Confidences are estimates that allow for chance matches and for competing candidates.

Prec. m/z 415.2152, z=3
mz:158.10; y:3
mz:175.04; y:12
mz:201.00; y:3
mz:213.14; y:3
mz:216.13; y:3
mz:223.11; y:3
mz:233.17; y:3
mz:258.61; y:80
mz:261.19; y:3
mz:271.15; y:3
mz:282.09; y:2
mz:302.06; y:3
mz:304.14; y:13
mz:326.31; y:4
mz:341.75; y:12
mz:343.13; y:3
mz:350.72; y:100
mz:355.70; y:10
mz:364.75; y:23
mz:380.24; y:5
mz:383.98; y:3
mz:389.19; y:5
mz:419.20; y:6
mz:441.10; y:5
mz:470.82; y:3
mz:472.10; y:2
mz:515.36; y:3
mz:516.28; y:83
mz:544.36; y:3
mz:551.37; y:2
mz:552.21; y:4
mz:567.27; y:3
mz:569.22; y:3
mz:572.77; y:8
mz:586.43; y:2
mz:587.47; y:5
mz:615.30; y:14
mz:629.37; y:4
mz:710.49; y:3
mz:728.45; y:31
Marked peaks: 175.04 [y_1 +R], 304.14 [y_2 +E], 419.20 [y_3 +D], 516.28 [y_4 +P], 258.61 [y_4^2+], 629.37 [y_5 +I], 544.36 [y_10^2+], 572.77 [y_11^2+ +G], 615.30 [b_7], 728.45 [b_8 +I], 364.75 [b_8^2+], 470.82 [b_10^2+ +PD], 158.10 [y_1-NH3], 355.70 [b_8-H2O^2+]
Best hit: VGTKGDGIPDER (prob. 99%)
Mods: none; Chemical formula: C51H86N16O20; Theoretical neutral mass: 1242.6204 Da; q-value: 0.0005; Organism: Mus musculus; Measured neutral mass: 1242.624 Da; Residues the ladder does not order: T3-G7

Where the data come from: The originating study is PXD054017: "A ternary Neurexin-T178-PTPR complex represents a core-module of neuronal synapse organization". Organisms in this study: Mus musculus and Rattus norvegicus. Recorded for this sample: material: brain membrane fraction; treatment: affinity purification with anti-NRX1-3; method: Orbitrap Elite, CID top10. The peptides come from proteins digested with trypsin. Fragmentation | CID. Low-resolution MS/MS; allow 0.5 m/z on fragment masses.